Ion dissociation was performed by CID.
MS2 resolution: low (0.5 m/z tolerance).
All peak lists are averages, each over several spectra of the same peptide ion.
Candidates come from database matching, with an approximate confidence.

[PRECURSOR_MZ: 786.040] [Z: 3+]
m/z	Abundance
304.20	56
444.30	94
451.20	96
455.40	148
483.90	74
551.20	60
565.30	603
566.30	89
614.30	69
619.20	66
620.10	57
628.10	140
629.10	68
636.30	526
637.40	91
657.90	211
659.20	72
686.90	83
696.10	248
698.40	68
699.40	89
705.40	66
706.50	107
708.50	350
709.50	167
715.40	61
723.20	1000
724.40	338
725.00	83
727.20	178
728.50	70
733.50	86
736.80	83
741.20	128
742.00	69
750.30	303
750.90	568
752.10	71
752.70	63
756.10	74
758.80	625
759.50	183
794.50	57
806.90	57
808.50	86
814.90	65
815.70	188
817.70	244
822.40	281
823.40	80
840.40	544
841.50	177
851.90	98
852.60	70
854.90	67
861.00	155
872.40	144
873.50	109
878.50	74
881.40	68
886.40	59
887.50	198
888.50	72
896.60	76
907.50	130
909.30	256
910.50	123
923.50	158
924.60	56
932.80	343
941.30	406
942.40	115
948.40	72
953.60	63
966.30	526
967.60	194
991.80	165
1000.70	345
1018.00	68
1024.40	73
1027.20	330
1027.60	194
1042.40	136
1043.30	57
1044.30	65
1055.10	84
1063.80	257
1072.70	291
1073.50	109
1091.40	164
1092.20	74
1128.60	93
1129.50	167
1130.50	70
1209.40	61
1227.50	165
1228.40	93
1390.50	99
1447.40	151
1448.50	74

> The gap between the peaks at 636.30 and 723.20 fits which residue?
The two peaks differ by 86.90; this matches serine (S), residue mass 87.03.

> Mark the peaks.
723.20 y6, 758.80 y13^2+, 565.30 y4 or y9^2+, 840.40 b8, 636.30 y5, 966.30 y8, 941.30 b9, 708.50 y12^2+, 1000.70 y17^2+, 1027.20 b19^2+, 1072.70 y19^2+, 822.40 b8-H2O, 909.30 y7, 696.10 b13^2+, 657.90 y11^2+, 887.50 b17-H2O^2+, 815.70 y14^2+, 727.20 b7, 841.50 b8 isotope, 1129.50 y9, 1227.50 b12, 1091.40 b20^2+, 923.50 b9-H2O, 861.00 b16^2+, 872.40 y15^2+, 1042.40 b10, 942.40 b9 isotope, 1390.50 b13, 851.90 b16-H2O^2+, 451.20 y3, 1228.40 b12 isotope, 637.40 y5 isotope, 699.40 y12-H2O^2+ or a7, 808.50 b15-H2O^2+, 686.90 b13-H2O^2+, 823.40 b8-H2O isotope, 896.60 b17^2+, 948.40 y8-H2O, 1130.50 y9 isotope, 1018.00 b19-H2O^2+, 619.20 y5-NH3, 953.60 b18^2+, 715.40 b14-H2O^2+, 1043.30 b10 isotope, 304.20 y2, 924.60 b9-H2O isotope

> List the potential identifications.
{"IVGSPC(cam)LLTTGQYGWSANM(ox)ER": "almost certain, 99%"}

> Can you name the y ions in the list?
y2, y3, y5, y6, y7, y8, y9, y11, y12, y13, y14, y15, y17 and y19.

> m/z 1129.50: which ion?
The ion at m/z 1129.50 is y9, corresponding to the last 9 residues (YGWSANMER), charge 1+.